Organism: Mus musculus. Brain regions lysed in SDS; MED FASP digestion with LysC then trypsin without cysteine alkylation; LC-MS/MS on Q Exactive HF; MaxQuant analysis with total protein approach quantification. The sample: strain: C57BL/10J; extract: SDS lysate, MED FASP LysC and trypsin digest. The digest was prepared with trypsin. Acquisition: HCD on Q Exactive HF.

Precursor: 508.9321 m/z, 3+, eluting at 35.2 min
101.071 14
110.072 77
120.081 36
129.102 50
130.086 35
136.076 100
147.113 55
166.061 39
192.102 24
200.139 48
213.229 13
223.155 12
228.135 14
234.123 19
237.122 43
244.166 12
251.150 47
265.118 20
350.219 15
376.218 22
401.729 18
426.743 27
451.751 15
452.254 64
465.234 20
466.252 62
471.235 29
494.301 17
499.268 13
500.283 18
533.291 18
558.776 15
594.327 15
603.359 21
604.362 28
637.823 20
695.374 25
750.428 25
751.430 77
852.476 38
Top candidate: IHVVDEHTGQYVK
ID confidence: 99%
PTMs: none
Formula: C68H105N19O21
Calculated mass: 1523.7732 Da
Error: +0.8 ppm
Protein's organism: Mus musculus
Measured neutral mass: 1523.774 Da
Residues whose order the peaks leave open: V4-H7, G9-Q10, Y11-V12
Annotated peaks: {"147.113": "y(1) +K", "594.327": "y(5)", "695.374": "y(6) +T", "637.823": "y(11)²⁺", "471.235": "y(12)³⁺ +H", "251.150": "b(2) +IH", "350.219": "b(3) +V", "558.776": "b(10)²⁺", "129.102": "y(1)-H2O", "130.086": "y(1)-NH3", "223.155": "a(2)", "101.071": "Q immonium", "110.072": "H immonium", "136.076": "Y immonium"}